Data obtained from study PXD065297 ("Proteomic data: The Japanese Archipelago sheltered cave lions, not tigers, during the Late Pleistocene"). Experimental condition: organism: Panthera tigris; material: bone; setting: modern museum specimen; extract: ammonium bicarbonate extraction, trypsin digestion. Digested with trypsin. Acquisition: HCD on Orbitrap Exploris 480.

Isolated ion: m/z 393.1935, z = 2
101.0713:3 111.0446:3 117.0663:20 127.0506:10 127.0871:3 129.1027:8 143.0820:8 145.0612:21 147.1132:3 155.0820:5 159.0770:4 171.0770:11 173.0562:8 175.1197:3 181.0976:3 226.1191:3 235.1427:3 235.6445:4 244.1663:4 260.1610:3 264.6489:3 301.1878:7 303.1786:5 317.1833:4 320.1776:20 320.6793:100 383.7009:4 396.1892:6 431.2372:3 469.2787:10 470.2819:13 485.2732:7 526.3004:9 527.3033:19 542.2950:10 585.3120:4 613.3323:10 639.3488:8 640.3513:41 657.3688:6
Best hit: GDAGPAGP[Oxidation]K
Probability: 35%
Close rivals: GDAGP[Oxidation]AGPK [35%]
Localization is not certain.
Precursor neutral mass: 784.372 Da
Annotation (top candidate):
147.1132	y1
260.1610	y2
317.1833	y3
485.2732	y5
542.2950	y6
613.3323	y7
173.0562	b2
129.1027	y1-H2O
145.0612	a2